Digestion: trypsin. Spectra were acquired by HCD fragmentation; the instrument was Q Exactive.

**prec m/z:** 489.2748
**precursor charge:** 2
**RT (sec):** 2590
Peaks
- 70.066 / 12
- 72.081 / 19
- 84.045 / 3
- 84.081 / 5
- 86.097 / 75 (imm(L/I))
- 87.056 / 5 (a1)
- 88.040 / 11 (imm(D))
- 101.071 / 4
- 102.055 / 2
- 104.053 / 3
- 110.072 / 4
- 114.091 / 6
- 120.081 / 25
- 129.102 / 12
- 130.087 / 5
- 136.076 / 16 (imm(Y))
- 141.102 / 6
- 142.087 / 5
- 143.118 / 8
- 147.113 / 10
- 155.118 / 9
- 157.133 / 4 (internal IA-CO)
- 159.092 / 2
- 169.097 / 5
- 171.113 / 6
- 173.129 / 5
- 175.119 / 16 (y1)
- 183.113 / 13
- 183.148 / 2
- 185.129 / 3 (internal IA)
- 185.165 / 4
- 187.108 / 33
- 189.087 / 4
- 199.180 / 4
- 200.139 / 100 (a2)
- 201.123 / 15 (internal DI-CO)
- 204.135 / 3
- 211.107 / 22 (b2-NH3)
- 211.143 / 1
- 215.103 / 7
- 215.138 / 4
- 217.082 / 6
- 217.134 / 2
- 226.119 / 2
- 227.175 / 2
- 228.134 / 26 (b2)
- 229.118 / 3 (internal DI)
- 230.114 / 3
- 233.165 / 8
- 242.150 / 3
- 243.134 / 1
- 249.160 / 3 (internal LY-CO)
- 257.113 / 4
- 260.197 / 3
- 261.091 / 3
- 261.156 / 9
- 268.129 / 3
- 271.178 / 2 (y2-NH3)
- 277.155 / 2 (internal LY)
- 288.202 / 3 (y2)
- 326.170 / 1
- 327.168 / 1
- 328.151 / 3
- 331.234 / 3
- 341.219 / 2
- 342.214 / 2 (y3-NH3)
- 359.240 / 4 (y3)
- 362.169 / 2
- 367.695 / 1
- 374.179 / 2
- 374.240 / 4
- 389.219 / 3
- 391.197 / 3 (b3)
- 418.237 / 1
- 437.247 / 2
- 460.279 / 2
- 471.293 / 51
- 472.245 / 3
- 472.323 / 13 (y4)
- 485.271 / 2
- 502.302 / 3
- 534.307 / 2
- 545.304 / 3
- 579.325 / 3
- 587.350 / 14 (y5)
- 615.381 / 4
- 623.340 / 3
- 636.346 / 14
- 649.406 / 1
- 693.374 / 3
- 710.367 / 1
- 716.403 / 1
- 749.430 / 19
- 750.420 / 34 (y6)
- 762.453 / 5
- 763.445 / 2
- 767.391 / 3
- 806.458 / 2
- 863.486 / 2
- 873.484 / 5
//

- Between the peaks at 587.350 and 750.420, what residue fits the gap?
  Measured gap 163.070 versus residue mass 163.063: a match to tyrosine (Y).

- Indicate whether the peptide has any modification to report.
  No reportable modification.

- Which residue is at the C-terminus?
  Arginine (R).

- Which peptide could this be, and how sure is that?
  NLYDIAIR [0.99]

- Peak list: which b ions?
  b2 and b3.

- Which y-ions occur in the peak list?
  y1, y2, y3, y4, y5 and y6.

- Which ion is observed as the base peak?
  m/z 200.139 is labelled a2, which refers to the first 2 residues (NL), charge 1+, minus CO.